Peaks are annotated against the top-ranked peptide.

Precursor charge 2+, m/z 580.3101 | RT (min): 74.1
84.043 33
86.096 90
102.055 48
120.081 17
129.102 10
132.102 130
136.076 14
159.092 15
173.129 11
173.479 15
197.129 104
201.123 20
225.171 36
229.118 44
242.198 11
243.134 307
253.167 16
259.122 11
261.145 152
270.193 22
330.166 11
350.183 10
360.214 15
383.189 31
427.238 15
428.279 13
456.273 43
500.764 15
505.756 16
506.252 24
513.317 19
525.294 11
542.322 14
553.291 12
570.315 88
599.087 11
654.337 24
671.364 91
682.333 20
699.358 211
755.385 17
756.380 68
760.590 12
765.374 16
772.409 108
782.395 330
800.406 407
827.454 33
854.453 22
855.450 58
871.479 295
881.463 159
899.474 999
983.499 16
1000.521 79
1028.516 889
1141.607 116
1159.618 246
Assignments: 132.102 = y1 +L, 261.145 = y2 +E, 360.214 = y3 +V, 270.193 = b2 +RL, 456.273 = b3 +W, 570.315 = b4 +N, 699.358 = b5 +E, 350.183 = b5++, 800.406 = b6 +T, 899.474 = b7 +V, 1028.516 = b8 +E, 243.134 = y2-H2O, 253.167 = b2-NH3, 553.291 = b4-NH3, 682.333 = b5-NH3, 782.395 = b6-H2O, 881.463 = b7-H2O, 505.756 = b8-H2O++, 506.252 = b8-NH3++, 242.198 = a2, 428.279 = a3, 542.322 = a4, 671.364 = a5, 772.409 = a6, 871.479 = a7, 1000.521 = a8, 1159.618 = precursor, 173.129 = int TV-CO, 201.123 = int TV, 229.118 = int VE, 330.166 = int ETV, 86.096 = imm(L/I), 102.055 = imm(E), 159.092 = imm(W)
Rank 1: RLWNETVEL (0.99)
PTMs: none | Elemental formula: C52H82N14O16 | Precursor error: +2.0 ppm | Bonds covered: 7 of 8 | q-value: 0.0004 | Precursor neutral mass: 1158.606 Da

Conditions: organism=Homo sapiens. Conditions of this sample: run type: fraction series; strain: SK-N-MC expressing HLA-A*02:01; material: cells; health: Ewing sarcoma; treatment: untreated; extract: HLA class I peptides (bb7.2 immunoprecipitation); fraction: 6. Measurement was carried out with no protease digestion. The peptides were measured on Orbitrap Fusion.